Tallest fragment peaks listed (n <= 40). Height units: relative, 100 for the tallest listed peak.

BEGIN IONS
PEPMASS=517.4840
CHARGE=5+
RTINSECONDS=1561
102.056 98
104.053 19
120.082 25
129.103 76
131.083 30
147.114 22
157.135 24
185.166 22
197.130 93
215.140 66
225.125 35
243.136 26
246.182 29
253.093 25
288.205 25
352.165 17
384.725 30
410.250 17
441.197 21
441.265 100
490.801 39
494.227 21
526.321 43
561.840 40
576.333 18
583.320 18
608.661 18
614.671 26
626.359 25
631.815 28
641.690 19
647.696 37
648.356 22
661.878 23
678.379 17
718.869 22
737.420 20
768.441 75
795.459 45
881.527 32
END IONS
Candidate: EIESALVDHPAVAEAAVIGKAHEVK, probability 99%
Mods: none
Elemental formula: C114H187N31O37
Bonds covered: 15 of 24
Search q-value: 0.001
Neutral mass: 2582.384 Da
Order taken from the database: E1-I2, E3-L6, P10-V12, G19-K20, A21-E23
Fragment annotation:
102.056: a1
129.103: y1-H2O
147.114: y1
215.140: a2
225.125: b2-H2O
243.136: b2
246.182: y2
253.093: DH internal
352.165: VDH internal
384.725: y7^2
441.197: b4-H2O
441.265: y8^2
490.801: y9^2
526.321: y10^2
561.840: y11^2
576.333: y17^3
583.320: y5
614.671: y18^3
626.359: y12^2
647.696: y19^3
661.878: y13^2
768.441: y7
795.459: y16^2
881.527: y8

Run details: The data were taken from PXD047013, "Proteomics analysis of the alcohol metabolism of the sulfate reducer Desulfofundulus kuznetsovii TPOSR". Source organism: Desulfofundulus sp. TPOSR. Experimental condition: strain: TPOSR (DSM 110707); genome: GCF_011393055.1; material: cells; treatment: methanol (20 mM) as electron donor; time: mid-exponential phase. Protease for the digest: trypsin. The peptide ions were fragmented by HCD; the mass spectrometer was Orbitrap Exploris 480.